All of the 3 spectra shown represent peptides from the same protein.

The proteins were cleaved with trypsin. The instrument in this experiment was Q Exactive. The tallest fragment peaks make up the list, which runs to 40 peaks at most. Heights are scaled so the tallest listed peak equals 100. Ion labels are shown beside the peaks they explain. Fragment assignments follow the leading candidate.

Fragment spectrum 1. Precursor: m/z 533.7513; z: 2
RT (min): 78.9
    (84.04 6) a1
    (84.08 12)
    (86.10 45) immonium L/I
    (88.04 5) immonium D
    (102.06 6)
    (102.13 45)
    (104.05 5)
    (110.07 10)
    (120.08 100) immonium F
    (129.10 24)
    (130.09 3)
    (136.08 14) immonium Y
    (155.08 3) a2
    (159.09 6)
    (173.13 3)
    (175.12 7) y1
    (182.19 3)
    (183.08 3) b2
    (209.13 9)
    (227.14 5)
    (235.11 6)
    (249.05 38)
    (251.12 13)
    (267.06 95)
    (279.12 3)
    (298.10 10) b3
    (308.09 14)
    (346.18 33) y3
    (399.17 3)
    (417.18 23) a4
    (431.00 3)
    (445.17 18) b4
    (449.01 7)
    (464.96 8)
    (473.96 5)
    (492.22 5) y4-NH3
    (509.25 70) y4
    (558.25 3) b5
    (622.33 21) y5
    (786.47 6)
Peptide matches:
1. [-17.0265]-QADFLYGNR	0.99

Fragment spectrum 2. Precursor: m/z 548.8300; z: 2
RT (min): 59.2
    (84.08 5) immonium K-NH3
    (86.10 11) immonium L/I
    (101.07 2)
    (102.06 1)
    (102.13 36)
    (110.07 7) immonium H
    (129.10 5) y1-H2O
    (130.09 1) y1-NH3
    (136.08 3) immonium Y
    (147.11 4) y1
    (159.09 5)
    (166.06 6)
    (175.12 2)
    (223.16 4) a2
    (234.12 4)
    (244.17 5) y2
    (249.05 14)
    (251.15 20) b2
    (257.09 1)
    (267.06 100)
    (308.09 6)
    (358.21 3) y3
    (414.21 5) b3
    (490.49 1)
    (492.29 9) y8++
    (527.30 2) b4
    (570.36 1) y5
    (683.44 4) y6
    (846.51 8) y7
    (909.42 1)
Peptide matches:
1. LHYLIVNPK	0.99

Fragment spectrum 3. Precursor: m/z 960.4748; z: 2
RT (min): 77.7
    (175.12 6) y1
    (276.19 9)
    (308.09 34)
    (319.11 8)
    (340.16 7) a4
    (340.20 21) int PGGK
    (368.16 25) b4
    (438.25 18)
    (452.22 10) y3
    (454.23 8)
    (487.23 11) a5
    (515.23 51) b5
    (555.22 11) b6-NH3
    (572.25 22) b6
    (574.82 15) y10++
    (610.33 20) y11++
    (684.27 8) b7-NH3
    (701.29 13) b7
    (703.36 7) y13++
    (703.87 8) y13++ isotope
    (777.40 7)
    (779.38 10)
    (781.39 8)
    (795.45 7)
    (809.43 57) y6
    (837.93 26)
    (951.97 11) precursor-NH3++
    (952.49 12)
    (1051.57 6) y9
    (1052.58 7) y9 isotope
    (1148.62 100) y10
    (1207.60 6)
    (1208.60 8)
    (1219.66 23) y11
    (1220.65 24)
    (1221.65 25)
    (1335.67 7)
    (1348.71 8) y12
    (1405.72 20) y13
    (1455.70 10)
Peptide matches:
1. [-17.0265]-QAANFGEAPGGKPFLNYR	0.99

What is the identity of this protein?
Putative vitellogenin-2 (A0A4D5RIF2, Ixodes scapularis).